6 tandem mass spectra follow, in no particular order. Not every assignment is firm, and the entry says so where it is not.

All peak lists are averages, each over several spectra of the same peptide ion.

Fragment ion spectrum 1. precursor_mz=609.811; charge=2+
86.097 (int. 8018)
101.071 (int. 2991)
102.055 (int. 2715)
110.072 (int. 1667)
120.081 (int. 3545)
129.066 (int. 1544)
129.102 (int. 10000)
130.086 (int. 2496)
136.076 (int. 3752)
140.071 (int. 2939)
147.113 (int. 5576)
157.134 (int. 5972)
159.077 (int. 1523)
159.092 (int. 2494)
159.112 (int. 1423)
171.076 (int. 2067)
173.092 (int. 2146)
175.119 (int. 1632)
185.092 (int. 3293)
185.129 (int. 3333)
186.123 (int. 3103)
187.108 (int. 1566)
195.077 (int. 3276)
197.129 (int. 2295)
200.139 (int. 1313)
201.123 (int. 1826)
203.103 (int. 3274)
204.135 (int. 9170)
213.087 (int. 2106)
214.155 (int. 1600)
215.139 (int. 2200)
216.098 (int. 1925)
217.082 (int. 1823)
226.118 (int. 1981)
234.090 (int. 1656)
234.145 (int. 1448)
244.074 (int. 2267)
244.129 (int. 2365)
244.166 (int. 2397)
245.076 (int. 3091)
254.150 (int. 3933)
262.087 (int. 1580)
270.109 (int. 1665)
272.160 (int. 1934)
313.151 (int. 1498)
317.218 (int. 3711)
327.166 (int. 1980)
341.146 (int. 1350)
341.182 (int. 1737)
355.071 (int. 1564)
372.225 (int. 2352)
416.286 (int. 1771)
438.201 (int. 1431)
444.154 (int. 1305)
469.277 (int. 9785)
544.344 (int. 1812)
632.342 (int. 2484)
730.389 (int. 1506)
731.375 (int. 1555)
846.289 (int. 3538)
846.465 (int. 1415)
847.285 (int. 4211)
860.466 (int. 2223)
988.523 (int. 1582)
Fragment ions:
147.113: y1 +K
204.135: y2 +G
317.218: y3 +I
416.286: y4 +V
544.344: y5 +Q
860.466: y8 +CNV
988.523: y10 +GA
129.102: y1-H2O
130.086: y1-NH3
186.123: y2-H2O
187.108: y2-NH3
213.087: b2-H2O
270.109: b3-H2O
341.146: b4-H2O
444.154: b5-H2O
102.055: a1
203.103: a2
86.097: immonium L/I
101.071: immonium Q
Proposed peptide: ETGACNVQVIGK, probability 0.99
Order not fixed by the main ion series: E1-T2, G3-A4, C5-V7

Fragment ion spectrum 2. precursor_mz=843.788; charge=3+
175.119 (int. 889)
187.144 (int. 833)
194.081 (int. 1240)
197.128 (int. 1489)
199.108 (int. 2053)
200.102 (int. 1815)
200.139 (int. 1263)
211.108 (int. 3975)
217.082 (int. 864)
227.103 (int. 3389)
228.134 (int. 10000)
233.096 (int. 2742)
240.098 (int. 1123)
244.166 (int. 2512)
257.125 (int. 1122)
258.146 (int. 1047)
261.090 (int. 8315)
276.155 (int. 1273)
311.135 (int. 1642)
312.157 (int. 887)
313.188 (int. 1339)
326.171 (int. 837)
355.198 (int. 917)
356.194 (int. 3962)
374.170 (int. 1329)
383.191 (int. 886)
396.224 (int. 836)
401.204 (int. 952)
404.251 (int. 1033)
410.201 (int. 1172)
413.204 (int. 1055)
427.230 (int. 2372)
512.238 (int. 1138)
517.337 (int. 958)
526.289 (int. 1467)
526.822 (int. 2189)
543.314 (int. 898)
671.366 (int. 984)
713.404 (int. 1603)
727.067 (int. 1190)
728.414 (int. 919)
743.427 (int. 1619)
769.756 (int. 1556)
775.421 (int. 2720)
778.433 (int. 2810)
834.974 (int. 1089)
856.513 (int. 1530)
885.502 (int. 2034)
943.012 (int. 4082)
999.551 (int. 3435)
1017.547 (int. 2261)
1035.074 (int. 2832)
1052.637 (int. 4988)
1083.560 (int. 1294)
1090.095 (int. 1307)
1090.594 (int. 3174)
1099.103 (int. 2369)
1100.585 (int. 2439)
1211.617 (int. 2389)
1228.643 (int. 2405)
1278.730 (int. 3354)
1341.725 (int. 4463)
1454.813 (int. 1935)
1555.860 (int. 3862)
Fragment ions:
276.155: y2 +EK
404.251: y3 +K
517.337: y4 +L
775.421: y6 +EE
1017.547: y8 +EI
228.134: b2 +VQ
356.194: b3 +Q
427.230: b4 +A
258.146: y2-H2O
211.108: b2-NH3
410.201: b4-NH3
200.139: a2
313.188: int QAI
401.204: int AIDT
Proposed peptide: VQQAIDTITLLQM[Carbamidomethyl]EIEELKEK, probability 0.85
Order not fixed by the main ion series: V1-Q2, I5-M13, E14-I15, E20-K21

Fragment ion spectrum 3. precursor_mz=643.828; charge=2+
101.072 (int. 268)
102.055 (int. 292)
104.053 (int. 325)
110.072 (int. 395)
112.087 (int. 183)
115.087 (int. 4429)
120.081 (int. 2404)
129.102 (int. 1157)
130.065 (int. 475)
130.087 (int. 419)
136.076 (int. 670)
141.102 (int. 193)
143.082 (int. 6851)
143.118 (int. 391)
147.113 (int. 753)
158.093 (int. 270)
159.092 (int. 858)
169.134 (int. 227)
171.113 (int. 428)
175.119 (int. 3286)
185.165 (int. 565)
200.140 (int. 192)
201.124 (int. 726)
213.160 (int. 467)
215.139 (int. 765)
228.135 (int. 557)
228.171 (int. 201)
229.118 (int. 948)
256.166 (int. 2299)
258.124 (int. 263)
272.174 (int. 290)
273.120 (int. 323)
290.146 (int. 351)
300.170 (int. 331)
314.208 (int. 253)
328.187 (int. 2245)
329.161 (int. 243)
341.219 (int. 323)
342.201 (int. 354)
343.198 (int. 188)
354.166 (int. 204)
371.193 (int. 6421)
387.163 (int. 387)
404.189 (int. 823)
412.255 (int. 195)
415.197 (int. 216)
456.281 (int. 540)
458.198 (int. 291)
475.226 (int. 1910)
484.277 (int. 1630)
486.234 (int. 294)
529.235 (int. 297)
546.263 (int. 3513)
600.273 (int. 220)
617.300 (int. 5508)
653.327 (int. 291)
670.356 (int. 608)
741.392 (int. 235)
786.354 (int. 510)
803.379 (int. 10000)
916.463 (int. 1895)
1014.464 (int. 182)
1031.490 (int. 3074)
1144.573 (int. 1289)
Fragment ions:
175.119: y1 +R
290.146: y2 +D
404.189: y3 +N
475.226: y4 +A
546.263: y5 +A
617.300: y6 +A
803.379: y7 +W
916.463: y8 +I
1031.490: y9 +D
1144.573: y10 +I
143.082: b1 +[Carbamyl]-V
256.166: b2 +I
371.193: b3 +D
484.277: b4 +I
670.356: b5 +W
741.392: b6 +A
158.093: y1-NH3
273.120: y2-NH3
387.163: y3-NH3
458.198: y4-NH3
529.235: y5-NH3
600.273: y6-NH3
786.354: y7-NH3
1014.464: y9-NH3
115.087: a1
228.171: a2
343.198: a3
456.281: a4
201.124: int ID-CO
229.118: int ID
258.124: int WA
272.174: int IW-CO
300.170: int IW
329.161: int WAA
342.201: int IDI
415.197: int DIW
486.234: int DIWA
112.087: immonium R-NH3
159.092: immonium W
Proposed peptide: [Carbamyl]-VIDIWAAANDR, probability 0.99
Order not fixed by the main ion series: none

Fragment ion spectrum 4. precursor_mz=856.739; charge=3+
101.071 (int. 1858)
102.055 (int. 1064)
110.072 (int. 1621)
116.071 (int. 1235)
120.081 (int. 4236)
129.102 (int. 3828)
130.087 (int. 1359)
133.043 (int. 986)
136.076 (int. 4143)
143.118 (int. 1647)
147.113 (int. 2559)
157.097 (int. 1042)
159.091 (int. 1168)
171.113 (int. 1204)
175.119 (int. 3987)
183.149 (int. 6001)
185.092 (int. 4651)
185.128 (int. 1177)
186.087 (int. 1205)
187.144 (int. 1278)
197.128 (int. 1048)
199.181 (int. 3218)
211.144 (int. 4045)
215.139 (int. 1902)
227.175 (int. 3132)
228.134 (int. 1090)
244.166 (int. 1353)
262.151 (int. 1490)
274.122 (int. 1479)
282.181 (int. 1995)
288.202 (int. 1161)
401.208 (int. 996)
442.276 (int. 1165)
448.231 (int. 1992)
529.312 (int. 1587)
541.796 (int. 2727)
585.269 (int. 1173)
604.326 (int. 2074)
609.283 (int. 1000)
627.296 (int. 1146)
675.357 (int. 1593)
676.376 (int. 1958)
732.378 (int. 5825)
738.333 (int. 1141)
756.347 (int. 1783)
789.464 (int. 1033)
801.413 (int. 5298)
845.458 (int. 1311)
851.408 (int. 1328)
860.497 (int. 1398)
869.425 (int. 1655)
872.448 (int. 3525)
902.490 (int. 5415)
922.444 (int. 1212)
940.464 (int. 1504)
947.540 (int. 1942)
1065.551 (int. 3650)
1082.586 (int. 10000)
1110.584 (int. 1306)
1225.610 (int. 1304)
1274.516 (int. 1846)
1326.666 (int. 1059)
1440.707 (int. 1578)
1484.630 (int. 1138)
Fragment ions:
175.119: y1 +R
262.151: y2 +S
448.231: y3 +W
604.326: y5 +GV
675.357: y6 +A
732.378: y7 +G
845.458: y8 +L
902.490: y9 +G
1065.551: y10 +Y
186.087: int GAG
228.134: int GLG
101.071: immonium Q
102.055: immonium E
136.076: immonium Y
159.091: immonium W
Proposed peptide: [Propionamide]-TMDEALELANDTQYGLGAGVWSR, probability 0.90
Order not fixed by the main ion series: T1-Q13, G19-V20

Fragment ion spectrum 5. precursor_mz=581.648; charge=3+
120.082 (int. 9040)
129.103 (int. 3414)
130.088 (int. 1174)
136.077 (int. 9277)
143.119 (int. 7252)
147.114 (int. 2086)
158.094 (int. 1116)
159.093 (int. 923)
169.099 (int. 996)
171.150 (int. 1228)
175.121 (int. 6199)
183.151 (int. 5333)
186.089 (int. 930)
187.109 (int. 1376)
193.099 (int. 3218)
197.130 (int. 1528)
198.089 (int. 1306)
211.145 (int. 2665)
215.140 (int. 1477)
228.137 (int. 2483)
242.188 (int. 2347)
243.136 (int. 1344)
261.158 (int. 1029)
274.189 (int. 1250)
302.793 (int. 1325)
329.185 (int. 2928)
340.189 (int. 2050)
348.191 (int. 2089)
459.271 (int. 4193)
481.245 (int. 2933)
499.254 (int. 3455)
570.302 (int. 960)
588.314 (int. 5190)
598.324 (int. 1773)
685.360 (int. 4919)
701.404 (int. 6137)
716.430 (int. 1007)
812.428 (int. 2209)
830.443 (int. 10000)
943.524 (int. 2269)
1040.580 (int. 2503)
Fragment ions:
175.121: y1 +R
274.189: y2 +V
459.271: y4 +NA
588.314: y5 +E
701.404: y6 +L
830.443: y7 +E
943.524: y8 +I
1040.580: y9 +P
228.137: b2 +[Carbamidomethyl]-LG
329.185: b3 +T
158.094: y1-NH3
570.302: y5-H2O
812.428: y7-H2O
499.254: b5-H2O
598.324: b6-H2O
685.360: b7-H2O
143.119: a1
169.099: int VS-H2O
183.151: int PI-CO
186.089: int NA
187.109: int VS
211.145: int PI
215.140: int IE-CO
243.136: int IE
340.189: int PIE
Proposed peptide: [Carbamidomethyl]-LGTSTVSPIELENAVR, probability 0.99
Order not fixed by the main ion series: L1-G2, S4-S7, N13-A14

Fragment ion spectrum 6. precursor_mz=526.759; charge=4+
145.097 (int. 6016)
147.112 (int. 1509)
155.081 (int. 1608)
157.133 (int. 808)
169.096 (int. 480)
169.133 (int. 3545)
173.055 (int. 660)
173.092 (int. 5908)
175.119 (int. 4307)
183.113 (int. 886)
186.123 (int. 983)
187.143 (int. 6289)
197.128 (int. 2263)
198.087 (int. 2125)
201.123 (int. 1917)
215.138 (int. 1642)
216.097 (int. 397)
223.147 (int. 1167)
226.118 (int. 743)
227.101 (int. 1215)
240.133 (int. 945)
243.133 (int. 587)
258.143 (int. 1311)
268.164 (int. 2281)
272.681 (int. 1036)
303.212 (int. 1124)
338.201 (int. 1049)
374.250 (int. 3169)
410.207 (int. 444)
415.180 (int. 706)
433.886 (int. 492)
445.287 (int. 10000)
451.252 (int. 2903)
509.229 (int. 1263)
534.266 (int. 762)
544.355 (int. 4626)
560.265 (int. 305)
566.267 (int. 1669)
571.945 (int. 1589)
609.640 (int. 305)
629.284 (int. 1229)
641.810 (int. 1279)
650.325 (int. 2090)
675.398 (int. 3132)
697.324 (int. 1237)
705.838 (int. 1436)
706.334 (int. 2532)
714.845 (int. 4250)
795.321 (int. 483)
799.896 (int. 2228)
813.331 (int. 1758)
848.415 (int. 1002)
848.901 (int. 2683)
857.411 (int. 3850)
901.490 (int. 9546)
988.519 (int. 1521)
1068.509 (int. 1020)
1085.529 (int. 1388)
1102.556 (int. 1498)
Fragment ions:
175.119: y1 +R
303.212: y2 +K
374.250: y3 +A
445.287: y4 +A
223.147: y4 2+
544.355: y5 +V
272.681: y5 2+
675.398: y6 +M
338.201: y6 2+
901.490: y8 +PE
451.252: y8 2+
988.519: y9 +S
1102.556: y10 +N
173.092: b2 +AT
1085.529: y10-NH3
155.081: b2-H2O
268.164: b3-H2O
145.097: a2
173.055: int DG
187.143: int TI-CO
197.128: int TI-H2O
215.138: int TI
227.101: int PE
243.133: int LE
415.180: int DGLE
Proposed peptide: ATIDGLENM[Carbamidomethyl]NSPEMVAAKR, probability 0.75; alternatively ATIDGLE[Carbamidomethyl]NMNSPEMVAAKR, probability 0.15; alternatively ATID[Carbamidomethyl]GLENMNSPEMVAAKR, probability 0.10
Too few site-determining ions to place the modification firmly.

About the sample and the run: Derived from Escherichia coli. Fragmentation type: HCD.